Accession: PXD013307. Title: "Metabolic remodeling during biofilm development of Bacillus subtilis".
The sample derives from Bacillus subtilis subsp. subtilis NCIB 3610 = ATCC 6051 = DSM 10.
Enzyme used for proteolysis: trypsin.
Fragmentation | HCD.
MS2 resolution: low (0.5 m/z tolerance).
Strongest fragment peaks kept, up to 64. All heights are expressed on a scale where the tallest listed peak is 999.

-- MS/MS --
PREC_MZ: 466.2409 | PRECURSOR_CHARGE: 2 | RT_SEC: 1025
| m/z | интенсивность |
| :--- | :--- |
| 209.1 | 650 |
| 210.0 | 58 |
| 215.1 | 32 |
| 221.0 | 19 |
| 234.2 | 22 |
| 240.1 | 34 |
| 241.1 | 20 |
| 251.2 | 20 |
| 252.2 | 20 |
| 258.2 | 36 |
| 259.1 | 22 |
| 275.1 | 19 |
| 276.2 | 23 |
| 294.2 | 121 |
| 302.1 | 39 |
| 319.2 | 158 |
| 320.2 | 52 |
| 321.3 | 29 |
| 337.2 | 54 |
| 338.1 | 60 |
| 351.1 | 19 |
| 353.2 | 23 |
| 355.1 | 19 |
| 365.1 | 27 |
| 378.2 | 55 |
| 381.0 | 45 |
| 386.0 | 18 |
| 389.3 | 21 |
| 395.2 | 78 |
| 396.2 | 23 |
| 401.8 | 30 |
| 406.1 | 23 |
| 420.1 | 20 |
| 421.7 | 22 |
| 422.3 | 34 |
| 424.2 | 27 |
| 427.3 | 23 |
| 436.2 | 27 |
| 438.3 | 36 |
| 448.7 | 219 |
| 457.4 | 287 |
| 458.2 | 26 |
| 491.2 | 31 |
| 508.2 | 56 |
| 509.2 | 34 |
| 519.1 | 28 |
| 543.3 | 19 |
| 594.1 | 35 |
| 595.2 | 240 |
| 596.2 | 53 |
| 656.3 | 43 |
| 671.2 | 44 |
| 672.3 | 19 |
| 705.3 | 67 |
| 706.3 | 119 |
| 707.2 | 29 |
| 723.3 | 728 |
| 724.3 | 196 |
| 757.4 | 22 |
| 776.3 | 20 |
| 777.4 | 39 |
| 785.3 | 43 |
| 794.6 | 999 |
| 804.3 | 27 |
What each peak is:
b2 209.1
b3-H2O 319.2
b3 337.2
y2 338.1
y3-NH3 378.2
y3 395.2
b4-H2O 406.1
b4 424.2
parent-H2O 2+ 457.4
y4-NH3 491.2
y4 508.2
y5 595.2
y5 isotope 596.2
y6-NH3 706.3
y6-NH3 isotope 707.2
y6 723.3
y6 isotope 724.3
b7 757.4
y7-NH3 777.4
y7 794.6
Putative peptide: HAQSIGYR, probability 0.99
Bonds covered: 7 of 7; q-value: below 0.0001; Protein: Putative acetyltransferase YjbC (yjbC, O31601); Residues: 111-118; Measured neutral mass: 930.467 Da; Order taken from the database: none